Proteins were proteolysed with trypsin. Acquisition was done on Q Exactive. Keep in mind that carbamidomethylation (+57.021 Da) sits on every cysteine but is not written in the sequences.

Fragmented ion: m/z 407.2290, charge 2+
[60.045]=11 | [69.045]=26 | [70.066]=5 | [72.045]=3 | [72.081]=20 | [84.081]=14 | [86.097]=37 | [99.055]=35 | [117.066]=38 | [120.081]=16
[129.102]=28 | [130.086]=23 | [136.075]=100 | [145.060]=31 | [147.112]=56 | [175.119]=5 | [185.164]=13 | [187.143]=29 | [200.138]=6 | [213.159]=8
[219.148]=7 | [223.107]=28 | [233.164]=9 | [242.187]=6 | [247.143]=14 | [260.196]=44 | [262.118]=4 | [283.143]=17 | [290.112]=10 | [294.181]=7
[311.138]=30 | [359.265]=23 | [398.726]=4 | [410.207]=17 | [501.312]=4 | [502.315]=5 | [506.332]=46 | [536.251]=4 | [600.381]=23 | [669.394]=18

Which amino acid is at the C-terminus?
K, lysine.

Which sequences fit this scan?
* GSYFVIK, probability 0.99

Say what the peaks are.
ion	m/z
immonium S	60.045
immonium V	72.081
immonium K-NH3	84.081
immonium L/I	86.097
a2	117.066
immonium F	120.081
y1-H2O	129.102
y1-NH3	130.086
immonium Y	136.075
b2	145.060
y1	147.112
int(VI-CO)	185.164
int(VI)	213.159
int(FV-CO)	219.148
y2-H2O	242.187
int(FV)	247.143
y2	260.196
int(YF-CO)	283.143
b3-H2O	290.112
int(YF)	311.138
y3	359.265
int(YFV)	410.207
y4	506.332
b5-H2O	536.251
y5	669.394

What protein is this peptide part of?
Phage tail protein (RAM_35945, A0A9R0P3N5), residues 144 to 150.

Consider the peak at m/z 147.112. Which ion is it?
The identity of the m/z 147.112 peak is y1: the last residue (K), charge 1+.

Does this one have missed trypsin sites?
Missed cleavages: none.